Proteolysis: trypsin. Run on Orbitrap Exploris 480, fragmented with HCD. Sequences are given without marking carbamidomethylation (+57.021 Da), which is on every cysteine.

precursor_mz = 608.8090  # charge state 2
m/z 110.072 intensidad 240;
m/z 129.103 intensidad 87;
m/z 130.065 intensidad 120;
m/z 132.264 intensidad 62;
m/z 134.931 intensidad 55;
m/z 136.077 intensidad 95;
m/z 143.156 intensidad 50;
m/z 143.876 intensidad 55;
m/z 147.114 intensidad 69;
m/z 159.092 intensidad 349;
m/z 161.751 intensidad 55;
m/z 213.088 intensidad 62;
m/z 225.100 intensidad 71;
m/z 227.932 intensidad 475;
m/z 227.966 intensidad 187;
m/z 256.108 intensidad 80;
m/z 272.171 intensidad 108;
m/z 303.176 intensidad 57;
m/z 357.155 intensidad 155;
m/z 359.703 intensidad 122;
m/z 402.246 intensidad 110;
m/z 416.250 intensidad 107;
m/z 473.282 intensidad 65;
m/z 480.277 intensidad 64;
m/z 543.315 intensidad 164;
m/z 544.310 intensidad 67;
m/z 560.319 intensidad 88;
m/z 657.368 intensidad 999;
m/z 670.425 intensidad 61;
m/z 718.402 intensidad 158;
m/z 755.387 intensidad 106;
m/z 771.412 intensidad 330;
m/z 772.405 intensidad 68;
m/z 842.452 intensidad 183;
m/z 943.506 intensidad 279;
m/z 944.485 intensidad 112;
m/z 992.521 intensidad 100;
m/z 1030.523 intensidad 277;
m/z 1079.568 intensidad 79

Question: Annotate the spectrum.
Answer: 303.18 = y3 +AGR, 402.25 = y4 +V, 473.28 = y5 +A, 560.32 = y6 +S, 657.37 = y7 +P, 771.41 = y8 +N, 842.45 = y9 +A, 943.51 = y10 +T, 1030.52 = y11 +S, 256.11 = b2-H2O, 357.16 = b3-H2O, 159.09 = Imm-W

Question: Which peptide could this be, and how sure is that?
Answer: WSTANPSAVAGR
Match probability: 99%
Other possibilities: -